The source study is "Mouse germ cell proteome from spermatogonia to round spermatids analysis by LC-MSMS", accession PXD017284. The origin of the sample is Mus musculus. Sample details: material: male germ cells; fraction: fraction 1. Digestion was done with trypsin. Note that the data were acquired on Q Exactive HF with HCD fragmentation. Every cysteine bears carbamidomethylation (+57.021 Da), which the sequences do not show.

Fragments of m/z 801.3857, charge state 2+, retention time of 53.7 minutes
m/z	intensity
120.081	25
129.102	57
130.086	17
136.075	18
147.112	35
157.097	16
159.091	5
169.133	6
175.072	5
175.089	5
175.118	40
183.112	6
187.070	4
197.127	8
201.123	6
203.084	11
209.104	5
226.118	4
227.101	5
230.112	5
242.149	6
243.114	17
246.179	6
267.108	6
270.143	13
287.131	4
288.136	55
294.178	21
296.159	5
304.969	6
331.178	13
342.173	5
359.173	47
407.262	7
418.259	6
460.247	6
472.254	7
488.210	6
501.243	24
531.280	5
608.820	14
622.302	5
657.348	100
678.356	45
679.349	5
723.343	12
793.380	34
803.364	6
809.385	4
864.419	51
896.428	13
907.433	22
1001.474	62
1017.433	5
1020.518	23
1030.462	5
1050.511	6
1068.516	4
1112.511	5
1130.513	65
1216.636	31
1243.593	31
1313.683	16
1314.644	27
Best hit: GVMAIEHADFAGVER 99%
PTMs: none
Elemental formula: C69H108N20O22S
Protein's organism: Mus musculus
Specificity: one end was not made by the enzyme
Residues the ladder does not order: G1-V2, G12-E14
Peaks accounted for:
120.081	25	immonium F
129.102	57	a2
130.086	17	?
136.075	18	?
147.112	35	?
157.097	16	b2
159.091	5	?
169.133	6	?
175.072	5	?
175.089	5	int(MA-CO)
175.118	40	y1
183.112	6	?
187.070	4	int(AD)
197.127	8	?
201.123	6	?
203.084	11	int(MA)
209.104	5	int(HA)
226.118	4	?
227.101	5	?
230.112	5	?
242.149	6	?
243.114	17	?
246.179	6	?
267.108	6	int(EH)
270.143	13	?
287.131	4	y2-NH3
288.136	55	b3
294.178	21	?
296.159	5	?
304.969	6	?
331.178	13	a4
342.173	5	?
359.173	47	b4
407.262	7	?
418.259	6	?
460.247	6	y4
472.254	7	b5
488.210	6	?
501.243	24	y9^2
531.280	5	y5
608.820	14	?
622.302	5	y11^2
657.348	100	?
678.356	45	y6
679.349	5	?
723.343	12	y13^2
793.380	34	y7
803.364	6	?
809.385	4	b8
864.419	51	y8
896.428	13	?
907.433	22	?
1001.474	62	y9
1017.433	5	?
1020.518	23	?
1030.462	5	?
1050.511	6	?
1068.516	4	?
1112.511	5	y10-H2O
1130.513	65	y10
1216.636	31	?
1243.593	31	y11
1313.683	16	?
1314.644	27	y12